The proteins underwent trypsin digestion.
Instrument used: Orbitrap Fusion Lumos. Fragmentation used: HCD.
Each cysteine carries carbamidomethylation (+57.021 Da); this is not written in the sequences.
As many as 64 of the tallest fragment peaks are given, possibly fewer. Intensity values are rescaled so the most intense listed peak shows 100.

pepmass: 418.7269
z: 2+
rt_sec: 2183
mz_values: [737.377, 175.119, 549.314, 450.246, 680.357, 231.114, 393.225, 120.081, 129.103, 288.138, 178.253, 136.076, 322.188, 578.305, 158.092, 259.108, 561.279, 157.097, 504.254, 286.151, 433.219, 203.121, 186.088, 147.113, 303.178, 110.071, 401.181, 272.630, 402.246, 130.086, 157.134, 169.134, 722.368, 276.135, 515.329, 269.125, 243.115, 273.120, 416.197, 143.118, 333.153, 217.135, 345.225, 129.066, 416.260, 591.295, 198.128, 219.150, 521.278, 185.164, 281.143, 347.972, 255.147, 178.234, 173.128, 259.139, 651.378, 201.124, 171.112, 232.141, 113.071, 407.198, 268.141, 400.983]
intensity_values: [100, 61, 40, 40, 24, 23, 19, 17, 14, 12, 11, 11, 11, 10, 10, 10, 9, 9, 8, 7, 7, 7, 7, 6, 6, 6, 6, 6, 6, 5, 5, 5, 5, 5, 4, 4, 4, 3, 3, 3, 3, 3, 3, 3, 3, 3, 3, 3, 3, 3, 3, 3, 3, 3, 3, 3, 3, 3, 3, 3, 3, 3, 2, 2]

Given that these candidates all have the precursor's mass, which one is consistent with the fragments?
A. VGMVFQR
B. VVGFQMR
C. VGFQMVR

Answer: A
Matched b and y ions by option: 8 for A, 2 for B and 4 for C.

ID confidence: 0.99
Assigned peaks: 737.377: y6, 175.119: y1, 549.314: y4, 450.246: y3, 680.357: y5, 120.081: imm(F), 129.103: a2, 288.138: b3, 158.092: y1-NH3, 157.097: b2, 286.151: y2-NH3, 433.219: y3-NH3, 303.178: y2, 276.135: internal-FQ